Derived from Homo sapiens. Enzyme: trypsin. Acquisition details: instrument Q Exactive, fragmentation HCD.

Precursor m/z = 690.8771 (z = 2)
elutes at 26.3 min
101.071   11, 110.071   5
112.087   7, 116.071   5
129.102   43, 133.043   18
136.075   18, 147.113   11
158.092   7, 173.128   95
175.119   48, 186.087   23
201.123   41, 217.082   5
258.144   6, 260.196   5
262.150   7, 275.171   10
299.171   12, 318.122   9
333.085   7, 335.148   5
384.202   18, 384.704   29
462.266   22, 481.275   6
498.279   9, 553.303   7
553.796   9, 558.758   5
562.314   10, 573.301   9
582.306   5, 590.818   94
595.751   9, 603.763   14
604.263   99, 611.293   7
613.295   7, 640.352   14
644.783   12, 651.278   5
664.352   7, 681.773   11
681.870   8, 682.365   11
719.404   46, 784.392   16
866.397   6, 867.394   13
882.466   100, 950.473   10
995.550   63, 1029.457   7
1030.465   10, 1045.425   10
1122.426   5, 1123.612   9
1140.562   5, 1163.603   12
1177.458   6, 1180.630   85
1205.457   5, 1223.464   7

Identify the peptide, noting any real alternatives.
TVGQLYKESLSR
Match confidence: very strong, 99%

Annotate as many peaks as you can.
175.119 is y1; 262.150 is y2; 462.266 is y4; 719.404 is y6; 882.466 is y7; 995.550 is y8; 498.279 is y8(2+); 1123.612 is y9; 562.314 is y9(2+); 1180.630 is y10; 590.818 is y10(2+); 640.352 is y11(2+); 201.123 is b2; 258.144 is b3; 158.092 is y1-NH3; 573.301 is y5-H2O; 553.303 is y9-H2O(2+); 553.796 is y9-NH3(2+); 1163.603 is y10-NH3; 582.306 is y10-NH3(2+); 481.275 is b5-H2O; 173.128 is a2; 681.870 is parent-H2O(2+); 682.365 is parent-NH3(2+); 186.087 is int(GQ); 217.082 is int(ES); 299.171 is int(GQL); 101.071 is immonium Q; 112.087 is immonium R-NH3; 136.075 is immonium Y

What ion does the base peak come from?
Peak m/z 882.466 -> y7: the last 7 residues (YKESLSR), charge 1+.

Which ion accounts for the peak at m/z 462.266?
The signal at m/z 462.266 corresponds to y4, namely the last 4 residues (SLSR), charge 1+.

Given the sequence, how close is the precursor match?
The theoretical m/z is 690.8777, which gives an error of -0.9 ppm.

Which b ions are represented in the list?
b2 and b3.